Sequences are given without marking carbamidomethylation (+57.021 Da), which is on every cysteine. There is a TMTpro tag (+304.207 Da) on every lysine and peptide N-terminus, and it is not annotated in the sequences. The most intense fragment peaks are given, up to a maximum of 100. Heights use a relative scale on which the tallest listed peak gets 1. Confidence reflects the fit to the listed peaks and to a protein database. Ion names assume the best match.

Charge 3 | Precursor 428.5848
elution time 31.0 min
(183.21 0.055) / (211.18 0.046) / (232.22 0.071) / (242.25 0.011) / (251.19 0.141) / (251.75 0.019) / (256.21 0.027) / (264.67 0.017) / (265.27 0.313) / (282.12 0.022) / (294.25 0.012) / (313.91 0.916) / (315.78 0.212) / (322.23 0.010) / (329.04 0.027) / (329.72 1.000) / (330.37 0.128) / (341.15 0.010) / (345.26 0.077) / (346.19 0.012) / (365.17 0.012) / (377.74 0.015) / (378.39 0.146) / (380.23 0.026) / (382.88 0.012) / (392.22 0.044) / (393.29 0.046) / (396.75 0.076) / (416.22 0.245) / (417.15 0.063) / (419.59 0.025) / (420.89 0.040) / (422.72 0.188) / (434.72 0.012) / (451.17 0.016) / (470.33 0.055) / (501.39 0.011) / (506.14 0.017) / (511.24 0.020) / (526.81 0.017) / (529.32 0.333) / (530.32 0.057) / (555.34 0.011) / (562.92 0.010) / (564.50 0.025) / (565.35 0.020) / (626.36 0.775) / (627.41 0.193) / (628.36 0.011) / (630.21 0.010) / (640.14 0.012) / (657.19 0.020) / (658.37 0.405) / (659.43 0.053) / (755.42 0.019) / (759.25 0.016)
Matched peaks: 232.22 is y2 +GR; 345.26 is y3 +L; 416.22 is y4 +A; 626.36 is y6 +PL; 313.91 is y6++; 392.22 is b1 +S; 658.37 is b3 +HE; 329.72 is b3++; 470.33 is b6++ +PLA; 265.27 is y5++ or b2++; 378.39 is y7++ or b4++; 529.32 is y5 or b2; 422.72 is p-H2O+++; 417.15 is y4 13C; 627.41 is y6 13C; 659.43 is b3 13C
Candidate: SHEPLALGR 99%
PTMs: only the fixed ones
Chemical formula: C50[13C]7H95N15[15N]2O16
Theoretical neutral mass: 1282.7318 Da
Intensity explained: 79%
Bonds covered: 5 of 8
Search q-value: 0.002
From protein: Basement membrane-specific heparan sulfate proteoglycan core protein (Hspg2, Q05793)
Order not shown by the fragments: H2-E3, P4-L5, G8-R9

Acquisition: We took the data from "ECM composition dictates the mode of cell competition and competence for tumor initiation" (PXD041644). Sample organism: Mus musculus. Sample details: material: dermis. Digestion of the proteins employed trypsin. MS/MS on Orbitrap Fusion Lumos, fragmentation by CID. Fragment tolerance: 0.5 m/z.